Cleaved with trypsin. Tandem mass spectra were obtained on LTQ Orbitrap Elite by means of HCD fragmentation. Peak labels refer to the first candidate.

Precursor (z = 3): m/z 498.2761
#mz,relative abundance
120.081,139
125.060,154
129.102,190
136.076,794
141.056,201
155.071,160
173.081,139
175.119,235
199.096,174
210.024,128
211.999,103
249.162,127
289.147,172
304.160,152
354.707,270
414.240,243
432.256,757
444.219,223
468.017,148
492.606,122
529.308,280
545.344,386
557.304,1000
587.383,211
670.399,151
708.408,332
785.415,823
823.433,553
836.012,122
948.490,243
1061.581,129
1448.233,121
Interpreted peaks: 136.076: Y immonium, 175.119: y1, 304.160: y2, 354.707: y5^2, 414.240: y3-H2O, 432.256: y3, 444.219: b4, 492.606: prec-NH3^3, 529.308: a5, 545.344: y4, 557.304: b5, 670.399: b6, 708.408: y5, 785.415: b7, 823.433: y6, 948.490: b8, 1061.581: b9
Proposed sequence: SREALLDYLKER [firm]
Elemental formula: C65H109N19O21
Monoisotopic mass: 1491.8045 Da
Precursor mass error: +1.3 ppm
Explained intensity: 75%
Backbone bonds with an ion: 8 of 11
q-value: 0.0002